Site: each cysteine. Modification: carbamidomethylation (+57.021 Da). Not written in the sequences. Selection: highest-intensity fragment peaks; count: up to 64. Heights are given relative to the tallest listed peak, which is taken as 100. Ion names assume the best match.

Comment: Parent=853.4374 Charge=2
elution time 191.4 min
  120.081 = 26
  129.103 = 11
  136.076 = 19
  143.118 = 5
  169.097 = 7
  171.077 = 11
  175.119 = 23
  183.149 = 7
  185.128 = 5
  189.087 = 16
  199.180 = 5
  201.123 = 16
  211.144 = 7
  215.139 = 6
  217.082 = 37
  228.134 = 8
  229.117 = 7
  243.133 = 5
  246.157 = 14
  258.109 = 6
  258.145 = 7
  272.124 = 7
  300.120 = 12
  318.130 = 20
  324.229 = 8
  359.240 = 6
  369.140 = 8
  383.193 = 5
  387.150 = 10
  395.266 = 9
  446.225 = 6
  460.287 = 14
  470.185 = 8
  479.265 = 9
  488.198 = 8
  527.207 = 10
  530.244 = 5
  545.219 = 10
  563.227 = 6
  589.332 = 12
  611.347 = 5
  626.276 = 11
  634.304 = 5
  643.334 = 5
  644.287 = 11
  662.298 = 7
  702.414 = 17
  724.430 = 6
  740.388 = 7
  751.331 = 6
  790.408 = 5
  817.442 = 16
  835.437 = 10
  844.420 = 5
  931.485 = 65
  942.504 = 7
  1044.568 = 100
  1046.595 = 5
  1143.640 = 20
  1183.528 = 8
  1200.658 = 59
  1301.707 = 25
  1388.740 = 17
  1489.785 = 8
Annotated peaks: 175.119 (y1) | 185.128 (internal IA) | 189.087 (a2) | 201.123 (internal DL-28) | 215.139 (internal TI) | 217.082 (b2) | 228.134 (internal IN) | 229.117 (internal DL) | 243.133 (internal LE) | 246.157 (y2) | 258.145 (internal TGV) | 300.120 (b3-18) | 318.130 (b3) | 359.240 (y3) | 387.150 (b4-18) | 460.287 (y4) | 488.198 (b5-18) | 545.219 (b6-18) | 563.227 (b6) | 589.332 (y5) | 634.304 (a7) | 644.287 (b7-18) | 662.298 (b7) | 702.414 (y6) | 817.442 (y7) | 931.485 (y8) | 1044.568 (y9) | 1143.640 (y10) | 1200.658 (y11) | 1301.707 (y12) | 1388.740 (y13) | 1489.785 (y14)
Candidates, best first:
#1 SETSTGVINDLETIAR, 0.99
Formula: C70H120N20O29
Theoretical neutral mass: 1704.8530 Da
Precursor error: +4.2 ppm
Share of listed intensity explained: 69%
Backbone bonds with an ion: 14 of 15
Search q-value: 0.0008
Order taken from the database: S1-E2

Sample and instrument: Recorded for this sample: organism: Synechococcus; treatment: cyanophage infection. Enzymatic digestion was performed using trypsin. Setup: Q Exactive, HCD.